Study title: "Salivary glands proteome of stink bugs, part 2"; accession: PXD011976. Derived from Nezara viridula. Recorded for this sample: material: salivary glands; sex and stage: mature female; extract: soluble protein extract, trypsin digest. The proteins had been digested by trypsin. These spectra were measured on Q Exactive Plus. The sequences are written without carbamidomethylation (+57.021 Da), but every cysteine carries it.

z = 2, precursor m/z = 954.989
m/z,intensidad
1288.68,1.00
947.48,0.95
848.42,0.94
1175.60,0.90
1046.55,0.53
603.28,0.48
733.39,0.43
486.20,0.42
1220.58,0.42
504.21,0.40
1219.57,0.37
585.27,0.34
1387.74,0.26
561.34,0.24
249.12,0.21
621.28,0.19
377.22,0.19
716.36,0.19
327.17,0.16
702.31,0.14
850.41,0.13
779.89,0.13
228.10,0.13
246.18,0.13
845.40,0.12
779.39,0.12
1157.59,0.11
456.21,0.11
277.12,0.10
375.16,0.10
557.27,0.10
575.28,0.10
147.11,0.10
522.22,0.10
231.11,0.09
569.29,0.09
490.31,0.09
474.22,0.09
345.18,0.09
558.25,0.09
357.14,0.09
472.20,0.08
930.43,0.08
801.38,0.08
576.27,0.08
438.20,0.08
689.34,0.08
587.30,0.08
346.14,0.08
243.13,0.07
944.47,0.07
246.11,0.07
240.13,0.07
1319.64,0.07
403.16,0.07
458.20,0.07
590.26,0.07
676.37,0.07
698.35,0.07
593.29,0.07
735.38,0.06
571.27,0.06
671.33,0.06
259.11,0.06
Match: EFSGTVIEVVN(deam)GDALMVK (confidence 0.99)
Explained intensity: 67%
Backbone bonds with an ion: 14 of 17
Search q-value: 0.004
Protein's organism: Nezara viridula
Neutral mass: 1907.963 Da
Stretches of unproven order: E1-F2, S3-T5
Interpreted peaks: y1 = 147.11 | int. SGT-H2O = 228.10 | int. IE = 243.13 | int. SGT = 246.11 | y2 = 246.18 | a2 = 249.12 | b2-H2O = 259.11 | b2 = 277.12 | int. SGTV = 345.18 | b3-H2O = 346.14 | y3 = 377.22 | b4-H2O = 403.16 | y4 = 490.31 | b5-H2O = 504.21 | b5 = 522.22 | y5 = 561.34 | a6 = 593.29 | b6-H2O = 603.28 | b6 = 621.28 | y6 = 676.37 | b7-H2O = 716.36 | y7 = 733.39 | b8-H2O = 845.40 | y8 = 848.42 | b9-H2O = 944.47 | y9 = 947.48 | y10 = 1046.55 | y11-H2O = 1157.59 | y11 = 1175.60 | y12 = 1288.68 | y13 = 1387.74